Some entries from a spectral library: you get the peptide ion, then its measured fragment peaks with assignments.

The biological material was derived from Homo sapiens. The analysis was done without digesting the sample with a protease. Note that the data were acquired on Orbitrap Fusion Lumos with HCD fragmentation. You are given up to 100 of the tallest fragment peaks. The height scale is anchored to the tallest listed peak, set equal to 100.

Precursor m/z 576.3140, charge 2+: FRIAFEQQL
764.408 100% b6
892.467 80% b7
635.366 66% b5
120.081 43% imm(F)
243.134 31% y2-NH3
488.298 31% b4
242.150 28% y2-H2O
240.097 26% internal EQ-H2O
329.116 25%
129.102 24%
476.316 23%
1020.529 23% b8
355.070 19%
166.086 19%
136.076 18%
132.102 17% y1
382.709 16% b6(2+)
260.161 14% y2
202.107 13%
607.373 13% a5
736.412 12% a6
182.081 12%
822.445 12%
354.166 12%
864.473 11% a7
568.239 11%
419.193 11%
287.150 11% b2-NH3
304.176 11% b2
197.128 11%
316.186 10%
425.774 10%
375.767 10%
178.220 10%
868.558 9%
446.737 9% b7(2+)
129.066 9%
510.767 9% b8(2+)
709.360 8%
992.535 8% a8
178.212 8%
417.262 7% b3
781.435 7%
283.110 7%
277.120 7% internal FE
526.826 7%
543.807 7%
371.194 7% y3-NH3
258.108 6% internal EQ
351.131 6%
263.103 6%
873.464 6%
370.208 6% y3-H2O
821.435 6%
123.117 6%
968.560 5%
874.455 5% b7-H2O
526.328 5%
133.086 5%
424.110 5%
402.314 5%
136.043 5%
363.678 5%
520.388 5%
170.137 5%
185.164 5%
280.003 5%
437.145 5%
237.123 5%
635.906 5%
608.314 5%
215.139 5%
165.054 5%
171.089 5%
259.093 5%
212.102 5%
352.562 4%
496.238 4%
157.133 4%
284.186 4%
294.183 4%
249.160 4%
207.834 4%
257.125 4% internal QQ
136.062 4%
177.113 4%
205.993 4%
191.092 4%
219.134 4%
175.087 4%
170.505 3%
142.795 3%
141.178 3%
125.085 3%
133.007 3%
127.623 3%
120.820 3%
112.050 3%
Certainty: 0.99

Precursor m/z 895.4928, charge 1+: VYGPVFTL
169.133 100%
254.150 99%
389.218 80% a4
226.155 61%
417.213 58% b4
373.223 58%
249.123 55%
197.128 54%
155.081 51%
488.286 50% a5
344.197 45%
401.218 38%
471.260 33%
536.286 33%
576.339 33% y5
362.207 31% y3-H2O
564.281 28%
380.217 27% y3
502.266 26%
516.281 25% b5
320.160 25% b3
519.260 23%
484.255 21%
337.188 21%
443.266 21%
318.144 20%
618.329 19%
356.197 19%
235.144 19% a2
127.087 19%
635.356 19% a6
500.287 19%
372.192 19%
221.128 17%
427.233 17%
445.243 17%
633.360 17% y6
615.348 16% y6-H2O
353.218 16%
474.271 15%
233.149 15% y2
663.350 15% b6
472.291 14%
289.191 13%
346.140 13%
136.076 13% imm(Y)
558.328 13% y5-H2O
317.187 13%
120.081 13% imm(F)
325.222 12%
214.155 12%
491.267 11%
647.316 10%
263.139 10% b2
275.139 10%
236.139 10%
590.334 10%
365.186 10%
247.144 9%
602.298 8%
355.198 8%
271.176 8%
219.149 7%
422.207 7%
231.113 7%
746.387 7% b7-H2O
457.244 7%
374.207 6%
599.317 6%
330.181 6%
427.199 5%
327.202 5%
597.338 5%
302.150 5%
498.271 5% b5-H2O
399.202 5% b4-H2O
483.224 5%
796.421 5% y7
316.202 5%
296.197 5%
389.190 5%
764.397 4% b7
417.244 4%
877.482 4% parent-H2O
546.270 4%
301.190 4%
645.337 4% b6-H2O
273.196 4%
429.250 4%
419.230 4%
308.196 4%
500.250 4%
583.323 4%
665.331 4%
368.160 4%
439.233 4%
464.254 4%
273.123 4%
657.299 4%
573.340 3%
Certainty: 0.99

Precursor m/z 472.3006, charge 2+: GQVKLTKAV
129.102 100%
186.087 72% b2
372.698 62%
136.076 38%
189.123 34% y2
413.760 29% b8(2+)
404.754 26% b8-H2O(2+)
659.445 25% y6
758.517 24% y7
110.071 24%
627.381 22% b6
526.335 21% b5
641.435 19% y6-H2O
531.351 18% y5
421.727 18%
248.124 18%
285.156 18% b3
169.061 17% b2-NH3
422.766 17%
147.076 14%
570.396 14%
130.050 13%
215.139 13%
501.313 12%
744.392 12%
120.081 12%
647.338 12%
685.367 12%
629.408 12%
580.321 11%
312.185 11%
376.784 11%
143.118 11%
230.149 10%
240.134 10%
462.763 10%
178.219 10%
758.446 10%
683.386 10%
175.119 10%
598.331 9%
201.123 9% y4-NH3(2+)
141.066 9%
173.128 9%
379.759 9% y7(2+)
644.413 9%
129.066 8%
197.128 8%
702.395 8%
118.086 8% y1
401.874 8%
623.426 8%
249.098 7%
416.215 7%
619.834 7%
369.533 7%
317.218 7% y3
228.171 7%
829.439 7%
709.371 7%
159.091 7%
173.092 7%
572.948 7%
449.255 6%
449.300 6%
450.894 6%
242.149 6%
402.245 6%
182.081 6%
226.119 6%
535.263 6%
221.103 6%
422.259 6%
230.114 6%
225.122 6%
315.207 6%
129.097 6%
159.077 6%
455.076 6%
545.279 6%
115.087 6%
626.396 6%
186.124 5%
171.113 5% y2-H2O
440.746 5%
694.383 5%
864.903 5%
423.764 5%
312.697 5%
576.301 5%
398.206 5%
419.502 5%
187.072 5%
411.543 5%
426.192 5%
330.227 5% y6(2+)
338.204 5%
334.163 5%
152.056 5%
166.086 5%
Certainty: 0.99